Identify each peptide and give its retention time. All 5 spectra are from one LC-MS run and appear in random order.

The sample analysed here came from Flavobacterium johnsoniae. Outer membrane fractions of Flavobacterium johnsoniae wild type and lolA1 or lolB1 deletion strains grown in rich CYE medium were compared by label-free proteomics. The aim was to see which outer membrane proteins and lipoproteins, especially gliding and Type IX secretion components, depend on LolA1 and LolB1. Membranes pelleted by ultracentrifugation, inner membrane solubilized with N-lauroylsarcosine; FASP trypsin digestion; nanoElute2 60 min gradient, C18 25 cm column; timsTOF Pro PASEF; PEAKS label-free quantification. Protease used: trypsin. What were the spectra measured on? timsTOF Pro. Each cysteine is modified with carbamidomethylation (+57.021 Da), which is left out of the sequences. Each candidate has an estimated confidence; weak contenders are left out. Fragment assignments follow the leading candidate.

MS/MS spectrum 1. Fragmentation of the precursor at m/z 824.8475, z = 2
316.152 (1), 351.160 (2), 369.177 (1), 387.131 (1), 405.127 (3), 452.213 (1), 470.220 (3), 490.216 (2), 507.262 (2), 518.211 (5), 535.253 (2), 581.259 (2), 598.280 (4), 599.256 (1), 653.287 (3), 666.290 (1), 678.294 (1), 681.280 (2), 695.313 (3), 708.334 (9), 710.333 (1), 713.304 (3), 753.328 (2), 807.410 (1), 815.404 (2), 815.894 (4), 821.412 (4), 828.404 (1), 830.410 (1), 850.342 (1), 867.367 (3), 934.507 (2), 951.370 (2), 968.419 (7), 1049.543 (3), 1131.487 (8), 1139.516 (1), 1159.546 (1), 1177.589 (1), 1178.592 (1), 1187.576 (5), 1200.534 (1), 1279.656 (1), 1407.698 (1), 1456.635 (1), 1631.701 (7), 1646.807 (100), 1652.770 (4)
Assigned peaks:
535.253 y4
666.290 y5
753.328 y6
867.367 y7
968.419 y8
1131.487 y9
405.127 b4
518.211 b5
681.280 b6
850.342 y7-NH3
1456.635 y12-H2O
490.216 a5
Candidates: {"SSDDLYTNSMMQEK": "very high"}
Recorded at 27.8 min

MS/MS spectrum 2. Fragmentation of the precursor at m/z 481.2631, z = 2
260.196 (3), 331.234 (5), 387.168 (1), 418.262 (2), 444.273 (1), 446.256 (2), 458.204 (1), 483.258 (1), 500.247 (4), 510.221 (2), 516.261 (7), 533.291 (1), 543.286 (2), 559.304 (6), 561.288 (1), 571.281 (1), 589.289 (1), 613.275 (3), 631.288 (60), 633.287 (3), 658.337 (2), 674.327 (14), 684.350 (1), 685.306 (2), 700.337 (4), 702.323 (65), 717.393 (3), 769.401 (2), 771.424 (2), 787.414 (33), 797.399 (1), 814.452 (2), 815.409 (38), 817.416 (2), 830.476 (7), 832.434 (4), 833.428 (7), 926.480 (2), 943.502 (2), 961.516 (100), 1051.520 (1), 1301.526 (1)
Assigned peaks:
260.196 y2
331.234 y3
446.256 y4
561.288 y5
717.393 y6
830.476 y7
516.261 b4
631.288 b5
702.323 b6
815.409 b7
613.275 b5-H2O
685.306 b6-NH3
797.399 b7-H2O
674.327 a6
787.414 a7
961.516 p
500.247 internal LRDD
Candidates: {"MLRDDALK": "very high"}
Recorded at 16.2 min

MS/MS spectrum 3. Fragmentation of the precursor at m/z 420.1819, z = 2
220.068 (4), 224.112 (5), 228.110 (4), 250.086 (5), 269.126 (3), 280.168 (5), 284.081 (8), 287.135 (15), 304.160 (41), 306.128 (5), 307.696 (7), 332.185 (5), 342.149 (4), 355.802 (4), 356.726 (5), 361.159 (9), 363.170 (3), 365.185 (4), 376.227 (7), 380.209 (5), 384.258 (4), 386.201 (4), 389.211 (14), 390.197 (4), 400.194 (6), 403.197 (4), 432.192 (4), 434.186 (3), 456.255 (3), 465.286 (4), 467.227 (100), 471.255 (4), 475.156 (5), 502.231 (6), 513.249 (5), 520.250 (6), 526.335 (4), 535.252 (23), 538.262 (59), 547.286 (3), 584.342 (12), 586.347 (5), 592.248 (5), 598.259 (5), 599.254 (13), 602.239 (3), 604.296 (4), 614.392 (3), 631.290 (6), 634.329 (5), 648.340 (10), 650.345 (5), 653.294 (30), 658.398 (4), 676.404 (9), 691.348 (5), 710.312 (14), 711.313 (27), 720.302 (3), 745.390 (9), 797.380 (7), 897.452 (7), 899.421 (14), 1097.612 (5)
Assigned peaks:
304.160 y2
467.227 y3
538.262 y4
653.294 y5
710.312 y6
287.135 y2-NH3
520.250 y4-H2O
Candidates: {"EGDAYER": "very high"}
Recorded at 1.8 min

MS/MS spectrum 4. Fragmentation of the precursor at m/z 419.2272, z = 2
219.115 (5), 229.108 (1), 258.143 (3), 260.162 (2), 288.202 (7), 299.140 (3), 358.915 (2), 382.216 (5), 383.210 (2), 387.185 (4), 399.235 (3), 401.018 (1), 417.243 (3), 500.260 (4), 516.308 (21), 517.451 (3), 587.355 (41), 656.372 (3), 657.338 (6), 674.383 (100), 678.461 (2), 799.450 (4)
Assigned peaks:
288.202 y2
417.243 y3
516.308 y4
587.355 y5
674.383 y6
399.235 y3-H2O
656.372 y6-H2O
258.143 internal SAV
387.185 internal SAVE
Candidates: {"YSAVELR": "very high"}
Recorded at 21.2 min

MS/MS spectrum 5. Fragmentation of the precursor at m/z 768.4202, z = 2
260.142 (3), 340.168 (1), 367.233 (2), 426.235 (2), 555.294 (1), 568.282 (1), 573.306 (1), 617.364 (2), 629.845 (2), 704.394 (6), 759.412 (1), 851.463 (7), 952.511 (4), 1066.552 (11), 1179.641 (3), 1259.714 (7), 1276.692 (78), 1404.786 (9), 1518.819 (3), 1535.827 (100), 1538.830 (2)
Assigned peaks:
617.364 y5
704.394 y6
851.463 y7
426.235 y7^2
952.511 y8
1066.552 y9
1179.641 y10
1276.692 y11
1404.786 y12
260.142 b2
568.282 b10^2
629.845 y11-H2O^2
340.168 b3-NH3
759.412 p-H2O^2
1535.827 p
573.306 internal PINTF
Candidates: {"MKPINTFSSELLR": "very high"}
Recorded at 37.3 min